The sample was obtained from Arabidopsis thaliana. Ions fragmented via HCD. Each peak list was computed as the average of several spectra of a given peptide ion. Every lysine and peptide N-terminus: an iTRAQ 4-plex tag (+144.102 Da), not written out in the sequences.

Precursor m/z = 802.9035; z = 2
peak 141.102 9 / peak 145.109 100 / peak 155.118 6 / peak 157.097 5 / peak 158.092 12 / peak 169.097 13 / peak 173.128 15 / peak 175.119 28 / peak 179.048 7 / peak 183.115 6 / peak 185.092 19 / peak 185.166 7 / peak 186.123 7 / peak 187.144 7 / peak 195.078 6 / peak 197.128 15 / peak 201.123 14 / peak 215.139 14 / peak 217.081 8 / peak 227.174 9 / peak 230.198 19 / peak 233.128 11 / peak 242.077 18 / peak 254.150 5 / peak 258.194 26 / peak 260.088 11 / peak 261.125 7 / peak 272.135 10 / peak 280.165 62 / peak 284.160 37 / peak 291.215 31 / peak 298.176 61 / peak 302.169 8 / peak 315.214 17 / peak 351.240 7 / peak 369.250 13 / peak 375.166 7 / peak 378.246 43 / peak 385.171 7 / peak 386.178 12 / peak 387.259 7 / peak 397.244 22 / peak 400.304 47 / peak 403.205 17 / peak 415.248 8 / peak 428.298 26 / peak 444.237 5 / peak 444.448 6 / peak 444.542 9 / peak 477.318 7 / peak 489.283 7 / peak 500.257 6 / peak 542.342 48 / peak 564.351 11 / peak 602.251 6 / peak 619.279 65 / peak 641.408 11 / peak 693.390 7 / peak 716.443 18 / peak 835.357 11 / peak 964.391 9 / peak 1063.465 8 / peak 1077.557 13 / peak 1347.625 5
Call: LGLNVETDSENNR, almost certain, 99%
PTMs: only the fixed ones
Molecular formula: C62[13C]3H109N20[15N]O26
Calculated monoisotopic mass: 1603.7924 Da
Share of listed intensity explained: 44%
Bonds covered: 9 of 12
Protein's organism: Arabidopsis thaliana
Residues the ladder does not order: T7-D8, S9-E10
Peaks accounted for: tag ion = 145.109 | y1-NH3 = 158.092 | y1 = 175.119 | a1 = 230.198 | b1 = 258.194 | y2-NH3 = 272.135 | b2 = 315.214 | y3-NH3 = 386.178 | a3 = 400.304 | y3 = 403.205 | b3 = 428.298 | b4 = 542.342 | y5-NH3 = 602.251 | y5 = 619.279 | b5 = 641.408 | y7 = 835.357 | y8 = 964.391 | y9 = 1063.465 | y12 = 1347.625